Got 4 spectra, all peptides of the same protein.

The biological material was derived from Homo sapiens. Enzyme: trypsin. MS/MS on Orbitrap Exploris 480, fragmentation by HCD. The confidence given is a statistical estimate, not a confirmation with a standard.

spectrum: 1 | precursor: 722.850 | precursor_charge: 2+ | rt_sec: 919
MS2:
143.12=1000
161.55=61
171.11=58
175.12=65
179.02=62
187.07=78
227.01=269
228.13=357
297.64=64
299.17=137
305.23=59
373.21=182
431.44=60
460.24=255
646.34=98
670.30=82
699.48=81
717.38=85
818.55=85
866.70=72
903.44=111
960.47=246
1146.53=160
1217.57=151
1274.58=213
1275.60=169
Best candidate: (+57.02)-LGAGEGGEASVSPEK
Probability correct: 85%
What each peak is:
mz,ion
373.21,y3
460.24,y4
646.34,y6
717.38,y7
903.44,y9
960.47,y10
1146.53,y12
1217.57,y13
1274.58,y14
171.11,b1
228.13,b2
299.17,b3
143.12,a1
187.07,internal GE

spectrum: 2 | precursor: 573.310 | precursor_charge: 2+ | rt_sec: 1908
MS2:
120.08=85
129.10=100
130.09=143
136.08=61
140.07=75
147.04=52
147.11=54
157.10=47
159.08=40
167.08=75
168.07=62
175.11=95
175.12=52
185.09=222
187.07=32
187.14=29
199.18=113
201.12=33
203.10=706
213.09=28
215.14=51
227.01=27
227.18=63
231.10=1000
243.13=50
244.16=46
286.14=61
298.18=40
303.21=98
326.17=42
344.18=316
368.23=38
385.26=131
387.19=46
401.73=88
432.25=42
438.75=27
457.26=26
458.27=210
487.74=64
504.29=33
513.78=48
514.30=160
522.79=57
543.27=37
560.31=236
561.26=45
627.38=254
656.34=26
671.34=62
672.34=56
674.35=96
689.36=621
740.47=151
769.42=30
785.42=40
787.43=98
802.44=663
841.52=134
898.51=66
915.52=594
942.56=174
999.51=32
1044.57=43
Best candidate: TELLEQERK
Probability correct: 99%
What each peak is:
mz,ion
147.11,y1
303.21,y2
432.25,y3
560.31,y4
689.36,y5
802.44,y6
401.73,y6++
915.52,y7
458.27,y7++
1044.57,y8
522.79,y8++
231.10,b2
344.18,b3
457.26,b4
999.51,b8
129.10,y1-H2O
130.09,y1-NH3
671.34,y5-H2O
785.42,y6-NH3
898.51,y7-NH3
513.78,y8-H2O++
213.09,b2-H2O
326.17,b3-H2O
203.10,a2
199.18,internal LL-CO
215.14,internal EL-CO
227.18,internal LL
243.13,internal EL

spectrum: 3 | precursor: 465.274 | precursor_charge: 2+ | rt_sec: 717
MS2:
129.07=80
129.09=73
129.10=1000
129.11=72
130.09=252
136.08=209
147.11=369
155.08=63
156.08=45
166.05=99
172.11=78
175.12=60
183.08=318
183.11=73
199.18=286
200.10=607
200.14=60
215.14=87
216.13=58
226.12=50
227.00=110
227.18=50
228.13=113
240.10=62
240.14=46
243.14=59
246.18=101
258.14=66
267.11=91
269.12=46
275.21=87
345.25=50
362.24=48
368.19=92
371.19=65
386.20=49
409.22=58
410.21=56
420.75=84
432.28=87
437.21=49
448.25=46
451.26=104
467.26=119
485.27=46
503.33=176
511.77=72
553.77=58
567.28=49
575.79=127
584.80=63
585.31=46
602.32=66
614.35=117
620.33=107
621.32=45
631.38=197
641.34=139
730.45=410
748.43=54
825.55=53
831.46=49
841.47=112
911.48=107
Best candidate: AQVQASVVK
Probability correct: 99%
What each peak is:
mz,ion
147.11,y1
246.18,y2
345.25,y3
432.28,y4
503.33,y5
631.38,y6
730.45,y7
200.10,b2
585.31,b6
129.10,y1-H2O
130.09,y1-NH3
614.35,y6-NH3
841.47,y8-NH3
420.75,y8-H2O++
183.08,b2-NH3
409.22,b4-H2O
410.21,b4-NH3
172.11,a2
200.14,internal QV-CO
228.13,internal QV
240.14,internal ASV-H2O
258.14,internal ASV
386.20,internal VQAS

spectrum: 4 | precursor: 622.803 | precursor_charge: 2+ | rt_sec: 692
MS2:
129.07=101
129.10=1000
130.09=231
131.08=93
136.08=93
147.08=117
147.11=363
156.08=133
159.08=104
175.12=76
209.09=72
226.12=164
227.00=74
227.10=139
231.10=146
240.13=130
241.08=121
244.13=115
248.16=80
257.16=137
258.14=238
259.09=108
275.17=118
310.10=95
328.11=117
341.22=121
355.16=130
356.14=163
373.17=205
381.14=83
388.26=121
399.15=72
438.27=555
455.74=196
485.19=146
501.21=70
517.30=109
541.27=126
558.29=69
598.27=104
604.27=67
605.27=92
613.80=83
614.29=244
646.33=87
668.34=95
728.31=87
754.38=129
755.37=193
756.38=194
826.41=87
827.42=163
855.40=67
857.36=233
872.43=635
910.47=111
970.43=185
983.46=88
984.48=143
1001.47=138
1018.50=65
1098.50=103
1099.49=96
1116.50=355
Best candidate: KDEPEEELQK
Probability correct: 99%
What each peak is:
mz,ion
147.11,y1
275.17,y2
388.26,y3
517.30,y4
646.33,y5
872.43,y7
1001.47,y8
1116.50,y9
244.13,b2
373.17,b3
728.31,b6
857.36,b7
970.43,b8
1098.50,b9
129.10,y1-H2O
130.09,y1-NH3
257.16,y2-H2O
258.14,y2-NH3
855.40,y7-NH3
983.46,y8-H2O
1099.49,y9-NH3
226.12,b2-H2O
227.10,b2-NH3
355.16,b3-H2O
356.14,b3-NH3
613.80,prec-H2O++
614.29,prec-NH3++
231.10,internal EE-CO
241.08,internal EE-H2O
259.09,internal EE
485.19,internal EPEE
598.27,internal PEEEL

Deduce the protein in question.
Treacle protein (TCOF1, Q13428).

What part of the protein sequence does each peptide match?
AQVQASVVK (1309-1317), TELLEQERK (1320-1328), LGAGEGGEASVSPEK (1367-1381), KDEPEEELQK (1414-1423).

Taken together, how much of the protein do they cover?
43 out of 1488 residues (3%).